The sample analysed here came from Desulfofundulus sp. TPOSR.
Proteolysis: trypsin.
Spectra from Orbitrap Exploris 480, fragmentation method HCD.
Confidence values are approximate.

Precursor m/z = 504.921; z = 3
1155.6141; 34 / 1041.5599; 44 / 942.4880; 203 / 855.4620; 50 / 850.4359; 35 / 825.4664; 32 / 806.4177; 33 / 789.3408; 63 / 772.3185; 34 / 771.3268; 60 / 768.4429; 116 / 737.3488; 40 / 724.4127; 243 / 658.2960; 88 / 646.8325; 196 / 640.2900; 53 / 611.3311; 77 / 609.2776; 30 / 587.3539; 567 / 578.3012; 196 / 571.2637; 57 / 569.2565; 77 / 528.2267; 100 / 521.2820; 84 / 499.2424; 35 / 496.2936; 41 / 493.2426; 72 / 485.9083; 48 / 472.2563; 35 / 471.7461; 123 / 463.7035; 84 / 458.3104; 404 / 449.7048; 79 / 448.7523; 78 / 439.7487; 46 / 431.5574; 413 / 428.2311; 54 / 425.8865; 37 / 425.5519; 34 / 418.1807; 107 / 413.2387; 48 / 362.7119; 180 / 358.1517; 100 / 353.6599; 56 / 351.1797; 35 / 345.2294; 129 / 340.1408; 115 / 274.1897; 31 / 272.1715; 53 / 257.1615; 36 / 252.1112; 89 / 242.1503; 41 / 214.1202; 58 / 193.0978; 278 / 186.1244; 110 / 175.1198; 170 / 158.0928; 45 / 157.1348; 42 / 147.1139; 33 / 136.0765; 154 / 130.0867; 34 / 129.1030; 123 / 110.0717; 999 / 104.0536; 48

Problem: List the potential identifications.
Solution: GYHNVSMHEIAVR 0.99

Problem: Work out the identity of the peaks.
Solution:
- 175.1198: y1
- 274.1897: y2
- 345.2294: y3
- 458.3104: y4
- 587.3539: y5
- 724.4127: y6
- 362.7119: y6^2+
- 855.4620: y7
- 428.2311: y7^2+
- 942.4880: y8
- 471.7461: y8^2+
- 1041.5599: y9
- 521.2820: y9^2+
- 1155.6141: y10
- 578.3012: y10^2+
- 646.8325: y11^2+
- 431.5574: y11^3+
- 358.1517: b3
- 571.2637: b5
- 658.2960: b6
- 789.3408: b7
- 463.7035: b8^2+
- 528.2267: b9^2+
- 158.0928: y1-17
- 257.1615: y2-17
- 340.1408: b3-18
- 640.2900: b6-18
- 771.3268: b7-18
- 772.3185: b7-17
- 193.0978: a2
- 499.2424: precursor-17^3+
- 186.1244: int(NV-28)
- 214.1202: int(NV)
- 252.1112: int(HN)
- 351.1797: int(HNV)
- 413.2387: int(EIAV)
- 104.0536: immonium M
- 110.0717: immonium H
- 136.0765: immonium Y